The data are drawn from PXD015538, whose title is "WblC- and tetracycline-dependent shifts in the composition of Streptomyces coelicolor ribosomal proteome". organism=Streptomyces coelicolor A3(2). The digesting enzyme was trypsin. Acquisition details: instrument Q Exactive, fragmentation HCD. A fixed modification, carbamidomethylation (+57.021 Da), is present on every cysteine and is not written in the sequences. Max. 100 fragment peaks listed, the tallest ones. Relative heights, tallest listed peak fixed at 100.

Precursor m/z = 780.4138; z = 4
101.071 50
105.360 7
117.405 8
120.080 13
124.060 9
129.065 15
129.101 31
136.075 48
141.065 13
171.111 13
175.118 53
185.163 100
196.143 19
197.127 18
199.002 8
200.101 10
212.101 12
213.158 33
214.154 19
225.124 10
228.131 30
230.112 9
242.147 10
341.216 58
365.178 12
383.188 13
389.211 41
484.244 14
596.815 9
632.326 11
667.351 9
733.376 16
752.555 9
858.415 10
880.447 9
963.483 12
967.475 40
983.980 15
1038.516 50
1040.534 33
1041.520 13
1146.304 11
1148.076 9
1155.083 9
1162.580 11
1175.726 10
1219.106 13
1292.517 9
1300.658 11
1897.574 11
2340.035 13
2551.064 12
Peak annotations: {"Q immonium": 101.071, "F immonium": 120.080, "Y immonium": 136.075, "internal IG": 171.111, "y1": 175.118, "a2": 185.163, "internal AQ": 200.101, "internal GTA-H2O": 212.101, "b2": 213.158, "internal QI-CO": 214.154, "internal VQ": 228.131, "internal GTA": 230.112, "internal QI": 242.147, "b3": 341.216, "y3": 389.211, "y8²⁺": 484.244, "y5": 632.326, "y6": 733.376, "y7": 880.447, "y8": 967.475, "y9": 1038.516, "y18²⁺": 1040.534, "y11": 1300.658}
Potential peptides:
  IVQIGTAQDILIRPANDYVASFTKDVDR 0.90
Molecular formula: C138H224N38O44 | Calculated mass: 3117.6459 Da | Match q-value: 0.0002 | Source protein: Glycine betaine transport ATP-binding protein (opuAA, Q9RJ80) | Protein's organism: Streptomyces coelicolor | Neutral mass: 3117.626 Da | Residues whose order the peaks leave open: I1-V2, I4-I10, L11-D17, Y18-V19, K24-D25, V26-D27